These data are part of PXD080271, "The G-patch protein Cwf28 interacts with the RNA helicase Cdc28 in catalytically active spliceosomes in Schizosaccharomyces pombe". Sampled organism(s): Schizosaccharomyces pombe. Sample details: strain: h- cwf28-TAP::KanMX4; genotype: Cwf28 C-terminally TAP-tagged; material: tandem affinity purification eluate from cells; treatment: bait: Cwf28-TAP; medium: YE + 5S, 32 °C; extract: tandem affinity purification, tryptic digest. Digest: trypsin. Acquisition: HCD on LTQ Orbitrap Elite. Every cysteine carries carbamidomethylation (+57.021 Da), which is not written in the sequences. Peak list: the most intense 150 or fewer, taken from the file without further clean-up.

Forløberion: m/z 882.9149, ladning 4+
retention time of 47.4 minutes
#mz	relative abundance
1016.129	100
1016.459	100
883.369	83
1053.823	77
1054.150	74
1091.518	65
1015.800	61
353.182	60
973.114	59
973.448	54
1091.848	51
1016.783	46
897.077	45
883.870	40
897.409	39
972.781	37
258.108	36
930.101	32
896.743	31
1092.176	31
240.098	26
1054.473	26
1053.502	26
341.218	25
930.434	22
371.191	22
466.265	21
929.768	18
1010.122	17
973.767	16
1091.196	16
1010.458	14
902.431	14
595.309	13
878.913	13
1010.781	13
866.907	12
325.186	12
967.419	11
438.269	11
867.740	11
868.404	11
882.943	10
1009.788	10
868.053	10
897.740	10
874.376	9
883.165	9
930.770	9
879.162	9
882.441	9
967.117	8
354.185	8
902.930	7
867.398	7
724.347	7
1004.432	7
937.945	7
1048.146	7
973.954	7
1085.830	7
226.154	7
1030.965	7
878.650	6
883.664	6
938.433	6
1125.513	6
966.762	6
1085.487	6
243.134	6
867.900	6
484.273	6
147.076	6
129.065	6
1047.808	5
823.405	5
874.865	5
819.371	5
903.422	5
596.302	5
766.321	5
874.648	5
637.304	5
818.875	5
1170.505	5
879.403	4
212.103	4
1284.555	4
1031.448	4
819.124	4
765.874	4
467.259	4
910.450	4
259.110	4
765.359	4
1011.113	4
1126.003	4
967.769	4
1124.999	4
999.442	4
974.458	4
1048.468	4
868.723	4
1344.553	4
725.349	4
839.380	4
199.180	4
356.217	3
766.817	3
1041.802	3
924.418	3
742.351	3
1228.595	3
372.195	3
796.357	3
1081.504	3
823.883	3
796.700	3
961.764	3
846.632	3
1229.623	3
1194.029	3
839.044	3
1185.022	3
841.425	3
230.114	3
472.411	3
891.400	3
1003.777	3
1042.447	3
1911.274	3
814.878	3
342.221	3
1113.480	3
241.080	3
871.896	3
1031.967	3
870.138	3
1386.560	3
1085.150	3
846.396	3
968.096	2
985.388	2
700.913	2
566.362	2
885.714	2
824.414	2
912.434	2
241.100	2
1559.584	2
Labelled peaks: 341.22 y3+ +PPK, 566.36 y5+ +PK, 765.87 y14++, 823.41 y15++ +D, 866.91 y16++ +S, 902.43 y17++ +A, 937.95 y18++ +A, 1030.97 y20++ +DA, 1081.50 y21++ +T, 1125.00 y22++ +S, 896.74 y26+++, 929.77 y27+++ +V, 972.78 y28+++ +E, 1015.80 y29+++ +E, 1053.50 y30+++ +L, 1091.20 y31+++ +L, 258.11 b2+ +EQ, 371.19 b3+ +L, 484.27 b4+ +L, 742.35 b6+ +EE, 841.43 b7+ +V, 226.15 y2-H2O+, 814.88 y15-NH3++, 1185.02 y23-NH3++, 240.10 b2-H2O+, 241.08 b2-NH3+, 353.18 b3-H2O+, 466.27 b4-H2O+, 467.26 b4-NH3+, 595.31 b5-H2O+, 596.30 b5-NH3+, 724.35 b6-H2O+, 910.45 b8-H2O+, 818.88 b15-H2O++, 819.37 b15-NH3++, 230.11 a2+, 878.65 precursor-NH3++++, 212.10 int(NP), 243.13 int(LE), 356.22 int(LLE), 241.10 b2-H2O+ isotope, 259.11 b2+ isotope, 342.22 y3+ isotope, 354.19 b3-H2O+ isotope, 372.20 b3+ isotope, 725.35 b6-H2O+ isotope, 897.08 y26+++ isotope, 897.41 y26+++ 2nd isotope, 897.74 y26+++ 3rd isotope, 902.93 y17++ isotope, 930.10 y27+++ isotope, 930.43 y27+++ 2nd isotope, 930.77 y27+++ 3rd isotope, 973.11 y28+++ isotope, 973.45 y28+++ 2nd isotope, 1016.13 y29+++ isotope, 1016.46 y29+++ 2nd isotope
Interpretation: EQLLEEVSSQHSTDAAASDSNTNFGTENPKPPK
Reliability: secure
Could also be: -
Chemical formula: C147H230N42O59
Precursor mass error: +0.5 ppm
Bonds covered: 16 of 32
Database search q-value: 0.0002
Protein: Pre-mRNA-splicing factor cwf21 (cwf21, O14161)